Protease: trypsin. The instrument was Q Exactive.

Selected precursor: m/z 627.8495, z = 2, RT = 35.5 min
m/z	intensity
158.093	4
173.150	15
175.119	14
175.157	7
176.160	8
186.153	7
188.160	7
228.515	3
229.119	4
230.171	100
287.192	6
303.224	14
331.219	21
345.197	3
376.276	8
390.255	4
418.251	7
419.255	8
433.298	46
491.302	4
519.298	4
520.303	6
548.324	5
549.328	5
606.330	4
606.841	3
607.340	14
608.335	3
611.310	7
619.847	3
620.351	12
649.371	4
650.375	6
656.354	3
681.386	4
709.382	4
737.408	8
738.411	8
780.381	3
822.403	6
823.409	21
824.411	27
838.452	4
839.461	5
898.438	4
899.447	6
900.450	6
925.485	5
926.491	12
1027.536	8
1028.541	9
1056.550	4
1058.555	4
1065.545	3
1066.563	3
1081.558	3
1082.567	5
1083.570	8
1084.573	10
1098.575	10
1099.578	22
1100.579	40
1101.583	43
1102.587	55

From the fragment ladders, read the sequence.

The precursor at m/z 627.8495, charge 2+, has a neutral mass of 1253.684 Da.

y series, reading in from the C-terminus, initial value water plus a proton (19.018):
y1 376.276: +357.258 = K(+229.16)
y2 433.298: +57.022 = G
y3 548.324: +115.026 = D
y4 649.371: +101.047 = T
Step from the last y ion to MH+: 605.32 = a gap (residues unknown)

Reading from the N-terminal end, the b series starts at a proton (1.007):
b1 331.219: +330.212 = T with the terminal +229.16
b2 418.251: +87.032 = S
b3 519.298: +101.047 = T
b4 606.330: +87.032 = S
b6 822.403: +216.073 = maybe D + T, or E + S; order not shown
MH+ less water exceeds the last b ion by 414.28, corresponding to maybe G + K(+229.16); order not shown

The peptide matched here is [+229.1629]-TSTSTDGK[+229.1629]; its mass is calculated as 1253.687 Da.

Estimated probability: 0.99
Peak annotations: whole tag = 230.171, a1 = 303.224, b1 = 331.219, y1 = 376.276, a2 = 390.255, b2 = 418.251, y2 = 433.298, a3 = 491.302, b3 = 519.298, y3 = 548.324, b4 = 606.330, y4 = 649.371, b6 = 822.403